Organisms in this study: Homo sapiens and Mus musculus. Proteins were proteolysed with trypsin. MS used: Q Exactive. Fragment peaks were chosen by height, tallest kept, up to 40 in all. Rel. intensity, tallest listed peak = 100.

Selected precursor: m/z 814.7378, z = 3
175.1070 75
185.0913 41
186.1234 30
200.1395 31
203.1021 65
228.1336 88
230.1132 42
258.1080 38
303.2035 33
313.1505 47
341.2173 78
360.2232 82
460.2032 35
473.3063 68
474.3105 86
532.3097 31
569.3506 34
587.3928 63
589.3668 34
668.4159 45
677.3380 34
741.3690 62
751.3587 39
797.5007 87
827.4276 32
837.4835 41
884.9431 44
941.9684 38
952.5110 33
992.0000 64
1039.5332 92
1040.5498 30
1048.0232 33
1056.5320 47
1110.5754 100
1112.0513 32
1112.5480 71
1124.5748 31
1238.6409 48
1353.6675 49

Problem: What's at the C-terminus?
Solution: It is lysine (K).

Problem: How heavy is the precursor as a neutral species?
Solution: A neutral mass of 2441.192 Da follows from (m/z − 1.00728) × 3.

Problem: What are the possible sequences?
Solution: TTQETIDKTAN(deam)QASDTFSGIGKK, 90%; TTQETIDKTANQ(deam)ASDTFSGIGKK, 5%

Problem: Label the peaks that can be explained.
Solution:
a2	175.1070
b2-H2O	185.0913
internal GK	186.1234
b2	203.1021
internal GIG	228.1336
internal TQ	230.1132
internal QE	258.1080
b3-H2O	313.1505
b4	460.2032
y6	589.3668
y13++	677.3380
y16++	827.4276
y8	837.4835
y17++	884.9431
y9	952.5110
y19++	992.0000
y10	1039.5332
y20-NH3++	1048.0232
y20++	1056.5320
y11	1110.5754
y21-NH3++	1112.0513
y21-NH3++ iso1	1112.5480
y12	1238.6409
y13	1353.6675